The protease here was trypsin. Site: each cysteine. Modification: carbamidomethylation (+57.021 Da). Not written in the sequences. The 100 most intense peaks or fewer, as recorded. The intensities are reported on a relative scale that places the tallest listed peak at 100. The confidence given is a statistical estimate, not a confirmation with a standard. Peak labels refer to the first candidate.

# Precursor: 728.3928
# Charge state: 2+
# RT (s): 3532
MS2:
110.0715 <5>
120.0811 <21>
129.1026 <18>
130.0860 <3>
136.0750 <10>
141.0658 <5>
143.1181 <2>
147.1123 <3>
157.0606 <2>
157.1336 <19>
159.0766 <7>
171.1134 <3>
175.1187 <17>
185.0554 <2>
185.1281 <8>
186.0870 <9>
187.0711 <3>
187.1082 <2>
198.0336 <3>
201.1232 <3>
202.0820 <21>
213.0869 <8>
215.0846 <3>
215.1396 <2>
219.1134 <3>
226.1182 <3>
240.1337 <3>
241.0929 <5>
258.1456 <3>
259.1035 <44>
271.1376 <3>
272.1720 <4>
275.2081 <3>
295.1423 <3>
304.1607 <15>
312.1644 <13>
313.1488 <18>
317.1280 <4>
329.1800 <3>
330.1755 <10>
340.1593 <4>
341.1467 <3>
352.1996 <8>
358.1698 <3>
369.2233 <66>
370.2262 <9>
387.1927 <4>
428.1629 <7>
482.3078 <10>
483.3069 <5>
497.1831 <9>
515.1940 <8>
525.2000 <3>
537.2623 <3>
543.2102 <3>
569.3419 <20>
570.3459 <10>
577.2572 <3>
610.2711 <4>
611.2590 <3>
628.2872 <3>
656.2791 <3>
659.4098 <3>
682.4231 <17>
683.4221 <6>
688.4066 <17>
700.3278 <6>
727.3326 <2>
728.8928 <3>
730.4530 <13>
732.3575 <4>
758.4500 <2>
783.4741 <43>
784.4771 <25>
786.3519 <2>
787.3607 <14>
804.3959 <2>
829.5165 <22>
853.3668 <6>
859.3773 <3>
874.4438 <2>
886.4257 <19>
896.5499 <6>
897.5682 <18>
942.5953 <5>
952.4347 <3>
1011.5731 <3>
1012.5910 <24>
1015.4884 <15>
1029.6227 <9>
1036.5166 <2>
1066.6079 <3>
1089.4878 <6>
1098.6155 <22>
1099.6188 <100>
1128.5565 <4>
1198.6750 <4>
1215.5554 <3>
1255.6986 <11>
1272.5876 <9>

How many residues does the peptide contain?
Peptide length = 14 residues.

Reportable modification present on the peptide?
None to report.

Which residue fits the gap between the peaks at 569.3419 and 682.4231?
Measured gap 113.0812 versus residue mass 113.0841: a match to leucine or isoleucine (L/I).

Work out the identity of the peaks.
175.12 is y1 | 185.06 is b2-NH3 | 202.08 is b2 | 241.09 is b3-H2O | 259.10 is b3 | 271.14 is int NGV | 272.17 is y2 | 330.18 is a4 | 340.16 is b4-H2O | 341.15 is b4-NH3 | 352.20 is y3-NH3 | 358.17 is b4 | 369.22 is y3 | 370.23 is y3 iso1 | 482.31 is y4 | 483.31 is y4 iso1 | 543.21 is b6-NH3 | 569.34 is y5 | 570.35 is y5 iso1 | 682.42 is y6 | 683.42 is y6 iso1 | 783.47 is y7 | 784.48 is y7 iso1 | 896.55 is y8 | 1011.57 is y9 | 1098.62 is y10

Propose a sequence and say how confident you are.
SNGVSDITLSLPPR
How sure: 0.99

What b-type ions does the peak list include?
b2, b3 and b4.

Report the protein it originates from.
ABC transporter domain-containing protein (SMACR_04489, A0A8S8ZZH6), residues 24 to 37.

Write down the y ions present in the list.
y1, y2, y3, y4, y5, y6, y7, y8, y9 and y10.